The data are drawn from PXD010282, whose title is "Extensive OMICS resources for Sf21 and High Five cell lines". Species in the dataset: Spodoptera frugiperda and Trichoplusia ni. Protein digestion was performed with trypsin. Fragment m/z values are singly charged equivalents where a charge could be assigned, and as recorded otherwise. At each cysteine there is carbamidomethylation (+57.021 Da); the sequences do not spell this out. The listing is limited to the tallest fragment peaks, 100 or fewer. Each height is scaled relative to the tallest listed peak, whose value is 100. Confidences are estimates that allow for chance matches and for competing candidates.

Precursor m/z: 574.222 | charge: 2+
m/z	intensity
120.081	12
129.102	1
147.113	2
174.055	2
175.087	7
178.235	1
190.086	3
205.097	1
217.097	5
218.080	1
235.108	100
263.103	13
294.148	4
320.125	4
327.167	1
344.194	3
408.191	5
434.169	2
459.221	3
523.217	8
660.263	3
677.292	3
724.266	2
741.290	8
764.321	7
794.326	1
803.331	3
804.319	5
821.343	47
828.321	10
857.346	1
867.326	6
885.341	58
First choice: DFGSW(+31.99)DNM(+15.99)K (0.90)
Molecular formula: C48H66N12O19S | Theoretical neutral mass: 1146.4288 Da | Cleavages seen: 7 of 8 | Neutral mass: 1146.429 Da | Order taken from the database: D1-F2
Annotation:
147.113	y1 +K
294.148	y2 +M(+15.99)
408.191	y3 +N
523.217	y4 +D
741.290	y5 +W(+31.99)
828.321	y6 +S
885.341	y7 +G
263.103	b2 +DF
320.125	b3 +G
129.102	y1-H2O
344.194	y3-CH4SO
459.221	y4-CH4SO
677.292	y5-CH4SO
724.266	y5-NH3
764.321	y6-CH4SO
821.343	y7-CH4SO
867.326	y7-H2O
434.169	y7-H2O++
235.108	a2
205.097	FG internal
120.081	imm. F